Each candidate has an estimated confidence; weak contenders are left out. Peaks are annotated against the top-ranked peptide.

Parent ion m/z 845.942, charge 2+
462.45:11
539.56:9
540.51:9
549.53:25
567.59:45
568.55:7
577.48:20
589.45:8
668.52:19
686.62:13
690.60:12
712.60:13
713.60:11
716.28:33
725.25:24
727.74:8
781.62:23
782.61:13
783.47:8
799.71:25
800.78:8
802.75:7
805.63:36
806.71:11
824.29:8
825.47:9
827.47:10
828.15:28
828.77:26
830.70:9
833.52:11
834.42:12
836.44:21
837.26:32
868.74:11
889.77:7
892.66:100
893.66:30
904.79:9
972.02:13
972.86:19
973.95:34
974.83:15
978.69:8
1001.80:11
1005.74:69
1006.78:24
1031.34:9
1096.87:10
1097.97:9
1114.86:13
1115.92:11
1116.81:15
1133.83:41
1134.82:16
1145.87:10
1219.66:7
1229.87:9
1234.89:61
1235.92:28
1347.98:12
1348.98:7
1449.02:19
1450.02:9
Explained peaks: y4 at 462.45; y5 at 577.48; y6 at 690.60; y7 at 805.63; y8 at 892.66; y9 at 1005.74; y10 at 1133.83; y10²⁺ at 567.59; y11 at 1234.89; y12 at 1347.98; y13 at 1449.02; y13²⁺ at 725.25; b6 at 686.62; b7 at 799.71; b9 at 1001.80; b10 at 1114.86; b11 at 1229.87; y13-H2O²⁺ at 716.28; b6-H2O at 668.52; b7-H2O at 781.62; b8-H2O at 868.74; b10-H2O at 1096.87; precursor-H2O²⁺ at 837.26; b7 iso1 at 800.78; y7 iso1 at 806.71; y8 iso1 at 893.66; y9 iso1 at 1006.78; b10-H2O iso1 at 1097.97; b10 iso1 at 1115.92; y10 iso1 at 1134.82; y11 iso1 at 1235.92; y12 iso1 at 1348.98; y13 iso1 at 1450.02
Leading candidate: IETLTQLSDIDSLDK (99%)
Elemental formula: C72H123N17O29
Theoretical neutral mass: 1689.8673 Da
Share of listed intensity explained: 67%
Bonds covered: 10 of 14
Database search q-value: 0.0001
Precursor neutral mass: 1689.869 Da

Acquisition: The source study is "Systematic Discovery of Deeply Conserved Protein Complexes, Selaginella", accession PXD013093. Sample from Selaginella moellendorffii. The sample: run type: fraction series; material: green tissue; extract: native protein extract, size exclusion chromatography; fraction: SEC fraction 20. Peptides were produced with trypsin as the protease. Instrument | Orbitrap Fusion Lumos. Fragments were measured at unit resolution, so match them within 0.5 m/z.